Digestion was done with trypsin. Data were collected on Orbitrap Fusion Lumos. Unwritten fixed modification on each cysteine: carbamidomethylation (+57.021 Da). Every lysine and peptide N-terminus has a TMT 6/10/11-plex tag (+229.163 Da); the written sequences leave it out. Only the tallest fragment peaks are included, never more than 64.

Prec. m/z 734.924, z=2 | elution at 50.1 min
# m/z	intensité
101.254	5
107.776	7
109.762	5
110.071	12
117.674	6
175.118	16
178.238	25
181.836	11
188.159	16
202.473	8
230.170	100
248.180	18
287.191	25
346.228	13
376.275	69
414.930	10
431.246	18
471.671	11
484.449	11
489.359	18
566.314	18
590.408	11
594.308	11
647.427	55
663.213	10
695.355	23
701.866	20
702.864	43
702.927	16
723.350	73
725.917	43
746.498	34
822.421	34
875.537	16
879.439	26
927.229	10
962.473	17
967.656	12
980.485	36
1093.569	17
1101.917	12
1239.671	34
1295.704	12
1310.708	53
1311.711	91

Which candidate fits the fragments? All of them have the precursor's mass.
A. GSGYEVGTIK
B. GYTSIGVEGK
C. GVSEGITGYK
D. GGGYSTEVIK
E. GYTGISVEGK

Option A: GSGYEVGTIK.

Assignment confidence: 0.99
Marked peaks:
376.275: y1
489.359: y2
590.408: y3
647.427: y4
746.498: y5
875.537: y6
287.191: b1
431.246: b3
594.308: b4
723.350: b5
822.421: b6
879.439: b7
980.485: b8
1093.569: b9
962.473: b8-H2O
346.228: a2
566.314: a4
695.355: a5
725.917: precursor-H2O 2+
230.170: whole tag